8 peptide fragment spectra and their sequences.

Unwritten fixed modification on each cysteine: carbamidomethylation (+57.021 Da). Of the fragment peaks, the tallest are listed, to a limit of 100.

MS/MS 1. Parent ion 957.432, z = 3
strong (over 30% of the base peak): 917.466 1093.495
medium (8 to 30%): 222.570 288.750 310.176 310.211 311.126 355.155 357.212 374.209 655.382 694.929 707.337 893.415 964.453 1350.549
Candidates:
  YPIVSIEDPFAEDDWEAWSYFYK	0.90
Monoisotopic mass: 2869.2799 Da
Explained intensity: 73%
Species: Verticillium dahliae
Peak labels:
- 310.18: y2
- 707.34: y5
- 893.42: y6
- 964.45: y7
- 1093.50: y8
- 374.21: b3
- 917.47: b8
- 655.38: b6-H2O
- 310.21: PIV internal

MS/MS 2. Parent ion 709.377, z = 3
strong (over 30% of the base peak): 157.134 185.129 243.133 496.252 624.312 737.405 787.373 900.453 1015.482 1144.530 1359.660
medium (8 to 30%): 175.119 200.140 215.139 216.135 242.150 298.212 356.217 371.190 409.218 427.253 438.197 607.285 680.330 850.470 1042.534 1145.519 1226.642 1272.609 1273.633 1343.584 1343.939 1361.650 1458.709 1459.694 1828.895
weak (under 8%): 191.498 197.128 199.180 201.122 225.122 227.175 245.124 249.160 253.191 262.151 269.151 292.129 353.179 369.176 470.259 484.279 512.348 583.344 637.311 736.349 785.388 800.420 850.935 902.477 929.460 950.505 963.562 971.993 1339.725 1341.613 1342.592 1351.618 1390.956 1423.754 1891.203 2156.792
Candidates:
  ALLELQVSKEDLYQSFSR	0.99
Monoisotopic mass: 2125.1055 Da
Explained intensity: 75%
Species: Verticillium dahliae
Peak labels:
- 175.12: y1
- 262.15: y2
- 409.22: y3
- 496.25: y4
- 624.31: y5
- 787.37: y6
- 900.45: y7
- 1015.48: y8
- 1144.53: y9
- 1272.61: y10
- 1359.66: y11
- 680.33: y11^2
- 1458.71: y12
- 1828.90: y15
- 185.13: b2
- 298.21: b3
- 427.25: b4
- 1226.64: b11
- 1339.73: b12
- 245.12: y2-NH3
- 607.29: y5-NH3
- 785.39: y13-NH3^2
- 850.94: b15-NH3^2
- 157.13: a2
- 199.18: LL-CO internal
- 215.14: LE-CO internal
- 216.14: SK internal
- 225.12: LE-H2O internal
- 227.18: LL internal
- 242.15: LQ internal
- 243.13: LE internal
- 292.13: YQ internal
- 353.18: ELQ-H2O internal
- 356.22: LLE internal
- 371.19: ELQ internal
- 470.26: ELQV internal
- 484.28: LELQ internal

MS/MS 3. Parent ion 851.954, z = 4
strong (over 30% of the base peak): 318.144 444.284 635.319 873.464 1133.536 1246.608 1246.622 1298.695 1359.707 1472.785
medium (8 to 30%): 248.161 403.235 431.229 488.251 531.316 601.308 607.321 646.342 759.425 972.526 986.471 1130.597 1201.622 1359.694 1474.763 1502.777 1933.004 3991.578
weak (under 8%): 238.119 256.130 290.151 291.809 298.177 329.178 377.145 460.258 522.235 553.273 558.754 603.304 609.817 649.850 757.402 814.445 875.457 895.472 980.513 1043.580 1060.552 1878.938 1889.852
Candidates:
  KHGGLTYNDFLLLPGYIGFPASAVNLDSPVTK	0.99
Monoisotopic mass: 3403.7816 Da
Explained intensity: 80%
Species: Verticillium dahliae
Peak labels:
- 248.16: y2
- 444.28: y4
- 531.32: y5
- 646.34: y6
- 759.43: y7
- 873.46: y8
- 972.53: y9
- 1043.58: y10
- 1130.60: y11
- 1201.62: y12
- 1298.70: y13
- 649.85: y13^2
- 1502.78: y15
- 1933.00: y19
- 757.40: b7
- 986.47: b9
- 1133.54: b10
- 1246.62: b11
- 1359.71: b12
- 1472.79: b13
- 895.47: b16^2
- 980.51: b18^2
- 558.75: b10-NH3^2
- 238.12: PAS-H2O internal
- 256.13: PAS internal
- 298.18: PVT internal
- 318.14: PGY internal
- 377.15: NDF internal
- 431.23: LPGY internal
- 488.25: PGYIG internal
- 635.32: PGYIGF internal

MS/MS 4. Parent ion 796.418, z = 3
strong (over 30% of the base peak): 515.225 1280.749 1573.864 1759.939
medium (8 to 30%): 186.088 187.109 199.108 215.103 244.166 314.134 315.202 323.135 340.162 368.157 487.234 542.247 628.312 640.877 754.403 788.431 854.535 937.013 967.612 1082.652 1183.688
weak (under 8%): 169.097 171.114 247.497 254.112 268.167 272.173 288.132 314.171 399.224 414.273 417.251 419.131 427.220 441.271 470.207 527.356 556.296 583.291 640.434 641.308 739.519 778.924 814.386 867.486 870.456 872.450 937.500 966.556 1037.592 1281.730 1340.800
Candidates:
  (-17.03)-QAANFLWPFKLSNPTGGFRPR	0.90
Monoisotopic mass: 2386.2335 Da
Explained intensity: 48%
Peak labels:
- 272.17: y2
- 1573.86: y14
- 1759.94: y15
- 937.01: y16^2
- 254.11: b3
- 368.16: b4
- 515.23: b5
- 628.31: b6
- 814.39: b7
- 870.46: y8-NH3
- 778.92: y14-NH3^2
- 340.16: a4
- 487.23: a5
- 171.11: PT-CO internal
- 186.09: AN internal
- 199.11: PT internal

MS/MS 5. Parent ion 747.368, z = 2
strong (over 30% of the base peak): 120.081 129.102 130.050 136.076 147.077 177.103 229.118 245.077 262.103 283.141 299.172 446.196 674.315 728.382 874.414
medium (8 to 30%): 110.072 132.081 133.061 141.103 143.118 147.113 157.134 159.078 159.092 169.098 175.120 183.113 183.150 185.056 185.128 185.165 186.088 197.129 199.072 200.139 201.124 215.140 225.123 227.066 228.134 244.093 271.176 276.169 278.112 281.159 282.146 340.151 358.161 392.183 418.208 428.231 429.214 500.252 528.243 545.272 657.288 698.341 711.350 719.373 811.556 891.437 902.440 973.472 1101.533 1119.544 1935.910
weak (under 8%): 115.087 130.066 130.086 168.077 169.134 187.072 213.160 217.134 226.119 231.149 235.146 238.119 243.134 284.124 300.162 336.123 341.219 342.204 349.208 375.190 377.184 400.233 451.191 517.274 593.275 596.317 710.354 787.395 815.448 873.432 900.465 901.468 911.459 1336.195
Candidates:
  QGLFPANYVELDQ	0.99
Monoisotopic mass: 1492.7198 Da
Explained intensity: 58%
Peak labels:
- 147.08: y1
- 262.10: y2
- 375.19: y3
- 186.09: b2
- 299.17: b3
- 891.44: b8
- 1119.54: b10
- 130.05: y1-NH3
- 244.09: y2-H2O
- 245.08: y2-NH3
- 358.16: y3-NH3
- 168.08: b2-H2O
- 281.16: b3-H2O
- 282.15: b3-NH3
- 428.23: b4-H2O
- 429.21: b4-NH3
- 596.32: b6-H2O
- 711.35: b7-NH3
- 873.43: b8-H2O
- 874.41: b8-NH3
- 973.47: b9-NH3
- 1101.53: b10-H2O
- 271.18: a3
- 141.10: PA-CO internal
- 169.10: PA internal
- 201.12: VE-CO internal
- 215.14: EL-CO internal
- 225.12: EL-H2O internal
- 229.12: VE internal
- 243.13: EL internal
- 278.11: NY internal
- 283.14: PAN internal
- 342.20: VEL internal
- 377.18: NYV internal
- 392.18: YVE internal
- 545.27: PANYV internal
- 674.32: PANYVE internal
- 120.08: imm F
- 136.08: imm Y

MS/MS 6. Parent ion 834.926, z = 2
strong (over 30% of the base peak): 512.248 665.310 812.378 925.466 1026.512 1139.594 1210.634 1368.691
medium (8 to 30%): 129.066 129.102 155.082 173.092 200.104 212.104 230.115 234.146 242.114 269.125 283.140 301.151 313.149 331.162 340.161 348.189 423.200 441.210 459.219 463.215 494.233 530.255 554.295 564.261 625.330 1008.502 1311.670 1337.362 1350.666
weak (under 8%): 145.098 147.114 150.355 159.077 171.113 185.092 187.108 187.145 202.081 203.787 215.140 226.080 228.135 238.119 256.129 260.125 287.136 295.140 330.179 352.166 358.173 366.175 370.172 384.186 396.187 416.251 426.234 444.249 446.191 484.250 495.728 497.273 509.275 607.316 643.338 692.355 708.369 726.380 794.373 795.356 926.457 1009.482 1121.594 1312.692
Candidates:
  AGATGTAITLFTTDNSK	0.99
Monoisotopic mass: 1667.8366 Da
Explained intensity: 82%
Species: Verticillium dahliae
Peak labels:
- 147.11: y1
- 234.15: y2
- 348.19: y3
- 463.22: y4
- 564.26: y5
- 665.31: y6
- 812.38: y7
- 925.47: y8
- 1026.51: y9
- 1139.59: y10
- 1210.63: y11
- 1311.67: y12
- 1368.69: y13
- 129.07: b2
- 200.10: b3
- 301.15: b4
- 358.17: b5
- 459.22: b6
- 530.26: b7
- 643.34: b8
- 129.10: y1-H2O
- 330.18: y3-H2O
- 331.16: y3-NH3
- 446.19: y4-NH3
- 794.37: y7-H2O
- 795.36: y7-NH3
- 1008.50: y9-H2O
- 1009.48: y9-NH3
- 1121.59: y10-H2O
- 283.14: b4-H2O
- 340.16: b5-H2O
- 441.21: b6-H2O
- 512.25: b7-H2O
- 625.33: b8-H2O
- 726.38: b9-H2O
- 145.10: AT-CO internal
- 155.08: AT-H2O internal
- 159.08: TG internal
- 173.09: AT internal
- 187.15: IT-CO internal
- 202.08: NS internal
- 212.10: GAT-H2O internal
- 215.14: IT internal
- 230.12: GAT internal
- 242.11: TGT-H2O internal
- 260.13: TGT internal
- 287.14: GATG internal

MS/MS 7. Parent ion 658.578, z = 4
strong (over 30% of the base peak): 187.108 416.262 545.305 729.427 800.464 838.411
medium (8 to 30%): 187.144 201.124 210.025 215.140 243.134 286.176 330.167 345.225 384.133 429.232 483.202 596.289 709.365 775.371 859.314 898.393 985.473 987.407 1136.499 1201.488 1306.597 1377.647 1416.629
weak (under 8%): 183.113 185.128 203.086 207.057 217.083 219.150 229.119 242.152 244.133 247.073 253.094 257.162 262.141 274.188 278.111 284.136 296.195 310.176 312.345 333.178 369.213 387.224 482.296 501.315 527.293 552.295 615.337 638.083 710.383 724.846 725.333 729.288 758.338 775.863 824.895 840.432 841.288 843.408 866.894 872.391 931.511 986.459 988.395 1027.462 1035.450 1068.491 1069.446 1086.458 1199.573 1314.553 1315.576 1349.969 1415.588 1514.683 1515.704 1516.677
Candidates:
  SVVTLDVKPWDDETDMAALEAAVR	0.90
Monoisotopic mass: 2630.2898 Da
Explained intensity: 56%
Species: Verticillium dahliae
Peak labels:
- 274.19: y2
- 345.23: y3
- 416.26: y4
- 545.31: y5
- 729.43: y7
- 800.46: y8
- 931.51: y9
- 187.11: b2
- 286.18: b3
- 387.22: b4
- 615.34: b6
- 257.16: y2-NH3
- 527.29: y5-H2O
- 369.21: b4-H2O
- 482.30: b5-H2O
- 183.11: VT-H2O internal
- 185.13: AL internal
- 187.14: TL-CO internal
- 201.12: VT internal
- 203.09: MA internal
- 215.14: TL internal
- 217.08: TD internal
- 229.12: LD internal
- 242.15: AAV internal
- 243.13: LE internal
- 247.07: DM internal
- 330.17: TLD internal
- 429.23: VTLD internal

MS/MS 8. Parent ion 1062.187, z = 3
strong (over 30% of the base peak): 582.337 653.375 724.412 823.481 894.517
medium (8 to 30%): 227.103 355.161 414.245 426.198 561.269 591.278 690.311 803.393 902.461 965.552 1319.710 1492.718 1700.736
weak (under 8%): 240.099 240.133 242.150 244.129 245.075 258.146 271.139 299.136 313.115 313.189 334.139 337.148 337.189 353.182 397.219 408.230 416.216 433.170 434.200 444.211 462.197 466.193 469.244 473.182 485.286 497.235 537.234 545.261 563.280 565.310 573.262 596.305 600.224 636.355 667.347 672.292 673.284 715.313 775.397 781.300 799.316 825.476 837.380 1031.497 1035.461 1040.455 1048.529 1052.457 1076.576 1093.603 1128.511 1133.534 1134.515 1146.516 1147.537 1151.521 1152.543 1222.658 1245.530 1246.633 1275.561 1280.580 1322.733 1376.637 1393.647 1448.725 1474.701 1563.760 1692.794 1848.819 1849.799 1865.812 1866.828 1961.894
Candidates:
  GESGLFPSNYVELVEDEPEQAAVAAPAPAAR	0.99
Monoisotopic mass: 3183.5360 Da
Explained intensity: 87%
Peak labels:
- 414.25: y4
- 485.29: y5
- 582.34: y6
- 653.38: y7
- 724.41: y8
- 823.48: y9
- 894.52: y10
- 965.55: y11
- 1093.60: y12
- 1222.66: y13
- 1319.71: y14
- 1448.73: y15
- 1563.76: y16
- 1692.79: y17
- 444.21: b5
- 591.28: b6
- 1052.46: b10
- 1151.52: b11
- 1280.58: b12
- 1393.65: b13
- 1492.72: b14
- 1865.81: b17
- 397.22: y4-NH3
- 565.31: y6-NH3
- 636.36: y7-NH3
- 1076.58: y12-NH3
- 313.12: b4-H2O
- 426.20: b5-H2O
- 573.26: b6-H2O
- 1035.46: b10-NH3
- 1133.53: b11-H2O
- 1134.52: b11-NH3
- 1376.64: b13-NH3
- 1474.70: b14-H2O
- 1848.82: b17-NH3
- 416.22: a5
- 563.28: a6
- 227.10: EP internal
- 240.13: AAP internal
- 242.15: AAV internal
- 245.08: ED internal
- 258.15: SGL internal
- 271.14: QAA internal
- 299.14: PSN internal
- 313.19: AAVA internal
- 337.15: PEQ-H2O internal
- 337.19: APAP internal
- 355.16: PEQ internal
- 462.20: PSNY internal
- 497.24: PEQAA internal
- 561.27: PSNYV internal
- 596.31: PEQAAV internal
- 690.31: PSNYVE internal
- 1866.83: b17 13C

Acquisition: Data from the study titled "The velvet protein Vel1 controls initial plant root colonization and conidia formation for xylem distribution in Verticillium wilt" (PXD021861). Source species: Verticillium dahliae JR2. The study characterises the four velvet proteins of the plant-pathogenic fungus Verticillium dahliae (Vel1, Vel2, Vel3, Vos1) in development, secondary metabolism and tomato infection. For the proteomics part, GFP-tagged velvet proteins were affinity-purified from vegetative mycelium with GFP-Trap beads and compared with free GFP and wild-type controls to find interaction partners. The proteins were cleaved with trypsin. What were the spectra measured on? Q Exactive HF. The software merged each recognised isotope cluster into one peak at charge 1.